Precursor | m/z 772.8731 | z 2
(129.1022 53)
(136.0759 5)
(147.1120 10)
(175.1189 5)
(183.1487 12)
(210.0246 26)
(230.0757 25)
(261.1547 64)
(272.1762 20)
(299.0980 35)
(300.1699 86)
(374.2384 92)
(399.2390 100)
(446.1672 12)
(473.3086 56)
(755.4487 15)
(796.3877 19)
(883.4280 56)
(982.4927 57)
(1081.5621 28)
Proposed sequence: NDSFVVSGTTNTFR
Certainty: strong
Chemical formula: C66H101N19O24
Precursor mass error: +3.2 ppm
Explained intensity: 31%
Bond coverage: 6 of 13
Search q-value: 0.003
Neutral mass: 1543.732 Da
Order not fixed by the main ion series: N1-D2, S3-F4, G8-F13
Matched peaks: y1 175.1189 | y7 796.3877 | y8 883.4280 | y9 982.4927 | y10 1081.5621 | b2 230.0757 | b3-H2O 299.0980 | b4-H2O 446.1672

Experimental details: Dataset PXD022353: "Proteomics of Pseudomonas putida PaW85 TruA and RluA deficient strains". The sample under study is from Pseudomonas putida KT2440. Recorded for this sample: strain: PaW85 (KT2440 isogenic); material: whole cells; genotype: wild type; medium: M9 glucose + casamino acids; time: mid-log phase. Protease used: trypsin. Instrument of acquisition: LTQ Orbitrap XL.